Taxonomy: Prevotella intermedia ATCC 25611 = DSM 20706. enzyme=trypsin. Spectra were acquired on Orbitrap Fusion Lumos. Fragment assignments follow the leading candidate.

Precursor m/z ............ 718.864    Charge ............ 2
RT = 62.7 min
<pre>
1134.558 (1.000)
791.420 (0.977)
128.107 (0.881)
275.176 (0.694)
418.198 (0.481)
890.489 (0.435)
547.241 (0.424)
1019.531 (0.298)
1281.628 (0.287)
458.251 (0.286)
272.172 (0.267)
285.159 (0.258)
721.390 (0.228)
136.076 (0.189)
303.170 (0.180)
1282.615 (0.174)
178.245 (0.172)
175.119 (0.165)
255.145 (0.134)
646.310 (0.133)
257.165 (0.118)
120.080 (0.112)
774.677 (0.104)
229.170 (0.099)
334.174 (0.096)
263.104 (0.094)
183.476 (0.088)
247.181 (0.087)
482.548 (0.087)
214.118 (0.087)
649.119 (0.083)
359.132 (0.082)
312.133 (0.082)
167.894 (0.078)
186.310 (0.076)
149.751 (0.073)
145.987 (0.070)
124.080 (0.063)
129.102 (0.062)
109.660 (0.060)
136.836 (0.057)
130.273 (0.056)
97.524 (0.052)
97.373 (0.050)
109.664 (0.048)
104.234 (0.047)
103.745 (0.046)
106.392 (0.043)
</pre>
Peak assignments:
175.119 → y1+ +R
272.172 → y2+ +P
458.251 → y3+ +W
791.420 → y6+ +AYV
890.489 → y7+ +V
1019.531 → y8+ +E
1134.558 → y9+ +D
1281.628 → y10+ +F
303.170 → b2+ +[+42.0106]-LF
418.198 → b3+ +D
547.241 → b4+ +E
646.310 → b5+ +V
255.145 → y2-NH3+
285.159 → b2-H2O+
128.107 → a1+
275.176 → a2+
263.104 → internal FD
334.174 → internal VAY
120.080 → imm. F
136.076 → imm. Y
Top hit: [+42.0106]-LFDEVAYVWPR
Confidence: 0.90
Modified residues: acetylation on the N-terminus | Elemental formula: C70H97N15O18 | Calculated mass: 1435.7136 Da | Bonds covered: 8 of 10 | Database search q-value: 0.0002 | Order not shown by the fragments: A6-V8